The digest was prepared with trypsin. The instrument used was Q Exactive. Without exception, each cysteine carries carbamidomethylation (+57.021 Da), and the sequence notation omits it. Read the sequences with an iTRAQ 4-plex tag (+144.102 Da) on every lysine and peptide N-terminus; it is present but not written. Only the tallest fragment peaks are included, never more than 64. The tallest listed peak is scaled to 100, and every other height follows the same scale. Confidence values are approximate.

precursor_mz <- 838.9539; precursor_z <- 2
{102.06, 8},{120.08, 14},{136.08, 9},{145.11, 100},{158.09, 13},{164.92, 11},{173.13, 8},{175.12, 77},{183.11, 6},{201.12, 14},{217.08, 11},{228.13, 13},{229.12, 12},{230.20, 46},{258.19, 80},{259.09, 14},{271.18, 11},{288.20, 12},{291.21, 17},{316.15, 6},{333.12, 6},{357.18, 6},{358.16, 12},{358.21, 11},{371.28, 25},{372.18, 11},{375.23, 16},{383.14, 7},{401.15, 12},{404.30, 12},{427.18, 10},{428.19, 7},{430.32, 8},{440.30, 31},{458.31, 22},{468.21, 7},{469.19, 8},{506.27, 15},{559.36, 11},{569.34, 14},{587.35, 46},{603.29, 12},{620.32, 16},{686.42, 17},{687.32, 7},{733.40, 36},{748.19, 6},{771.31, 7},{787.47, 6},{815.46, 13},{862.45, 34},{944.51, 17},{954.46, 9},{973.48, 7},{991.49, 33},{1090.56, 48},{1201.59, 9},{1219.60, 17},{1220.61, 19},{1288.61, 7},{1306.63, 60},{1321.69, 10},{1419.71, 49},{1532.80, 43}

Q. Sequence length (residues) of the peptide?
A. 13 residues in total.

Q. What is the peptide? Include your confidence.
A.
#1 LLSEVEELNMSLR - 99%

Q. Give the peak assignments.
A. 145.11 (intact tag), 258.19 (b1), 175.12 (y1), 1306.63 (y11), 1419.71 (y12), 1090.56 (y9), 587.35 (b4), 230.20 (a1), 733.40 (y6), 862.45 (y7), 991.49 (y8), 440.30 (b3-H2O), 371.28 (b2), 458.31 (b3), 1220.61 (y10 13C), 686.42 (b5), 1219.60 (y10), 944.51 (b7), 620.32 (y5), 375.23 (y3), 506.27 (y4), 569.34 (b4-H2O), 201.12 (int LS), 259.09 (int EE), 228.13 (int LN), 158.09 (y1-NH3), 815.46 (b6), 358.16 (int EVE), 603.29 (y5-NH3), 288.20 (y2), 229.12 (int EV), 372.18 (int EEL), 358.21 (y3-NH3), 559.36 (a4), 271.18 (y2-NH3), 217.08 (int SE), 1201.59 (y10-H2O), 102.06 (E immonium), 173.13 (int LS-CO), 430.32 (a3), 1288.61 (y11-H2O), 973.48 (y8-H2O), 183.11 (int LS-H2O), 357.18 (int ELN), 333.12 (int NMS), 316.15 (int SEV), 787.47 (a6)

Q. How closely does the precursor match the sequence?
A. The calculated m/z equals 838.9541; accordingly, the error equals -0.2 ppm.